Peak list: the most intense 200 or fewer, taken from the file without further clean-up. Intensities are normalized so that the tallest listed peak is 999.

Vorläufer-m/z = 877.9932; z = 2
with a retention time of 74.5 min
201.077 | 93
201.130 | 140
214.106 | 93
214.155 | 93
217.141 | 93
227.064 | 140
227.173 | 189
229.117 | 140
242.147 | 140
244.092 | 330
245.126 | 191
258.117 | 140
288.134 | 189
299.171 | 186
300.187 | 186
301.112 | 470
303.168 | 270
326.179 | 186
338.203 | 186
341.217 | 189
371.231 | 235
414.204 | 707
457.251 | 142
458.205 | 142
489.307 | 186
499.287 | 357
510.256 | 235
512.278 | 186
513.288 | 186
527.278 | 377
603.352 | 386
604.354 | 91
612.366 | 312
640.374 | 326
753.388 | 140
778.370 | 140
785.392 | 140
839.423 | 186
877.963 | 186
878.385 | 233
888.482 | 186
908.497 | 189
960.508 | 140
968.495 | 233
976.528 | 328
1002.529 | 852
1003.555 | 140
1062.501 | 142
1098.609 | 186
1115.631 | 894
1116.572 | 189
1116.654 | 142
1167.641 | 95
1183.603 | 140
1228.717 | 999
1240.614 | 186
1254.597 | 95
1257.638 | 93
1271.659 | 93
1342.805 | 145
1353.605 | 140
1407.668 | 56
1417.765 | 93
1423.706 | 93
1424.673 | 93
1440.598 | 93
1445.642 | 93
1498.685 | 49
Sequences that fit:
* IGDQIIINWVNTQLK (prob. 0.99)
Monoisotopic mass: 1753.9727 Da; Mass error: -0.5 ppm; Bond coverage: 6 of 14; Neutral mass: 1753.972 Da
Peak annotations: {"489.307": "y4", "603.352": "y5", "1002.529": "y8", "1115.631": "y9", "1228.717": "y10", "414.204": "b4", "527.278": "b5", "640.374": "b6", "371.231": "y3-17", "1098.609": "y9-17", "510.256": "b5-17", "513.288": "INWV internal", "604.354": "y5 iso1"}

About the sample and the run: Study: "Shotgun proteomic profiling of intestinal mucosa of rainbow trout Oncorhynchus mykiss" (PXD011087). The sample material stems from Oncorhynchus mykiss. Digested with trypsin. Acquired on TripleTOF 5600.